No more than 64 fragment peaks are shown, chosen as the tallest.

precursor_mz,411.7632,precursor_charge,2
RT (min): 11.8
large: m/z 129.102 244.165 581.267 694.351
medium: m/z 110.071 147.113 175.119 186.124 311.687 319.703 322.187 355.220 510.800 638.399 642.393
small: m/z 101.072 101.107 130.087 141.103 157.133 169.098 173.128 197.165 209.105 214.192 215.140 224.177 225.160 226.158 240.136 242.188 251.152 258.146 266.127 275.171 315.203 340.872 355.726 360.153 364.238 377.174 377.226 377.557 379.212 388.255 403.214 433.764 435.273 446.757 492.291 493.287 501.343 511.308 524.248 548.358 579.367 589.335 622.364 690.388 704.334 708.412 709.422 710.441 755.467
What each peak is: 147.113 y1, 275.171 y2, 388.255 y3, 501.343 y4, 638.399 y5, 319.703 y5 2+, 355.220 y6 2+, 322.187 b3, 435.273 b4, 548.358 b5, 129.102 y1-H2O, 130.087 y1-NH3, 258.146 y2-NH3, 157.133 a2, 492.291 internal-HLLQ, 101.072 imm(Q), 101.107 imm(K), 110.071 imm(H)
Putative peptide: LAHLLQK (99%)
Modified residues: none; Chemical formula: C38H67N11O9; Calculated monoisotopic mass: 821.5123 Da; Intensity explained: 32%; Bond coverage: 6 of 6; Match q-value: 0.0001; Precursor neutral mass: 821.512 Da; Residues whose order the peaks leave open: none

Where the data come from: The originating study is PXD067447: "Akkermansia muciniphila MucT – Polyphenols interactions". The sample was obtained from Akkermansia muciniphila ATCC BAA-835. Protease used: trypsin. Acquired on Orbitrap Exploris 480 with HCD.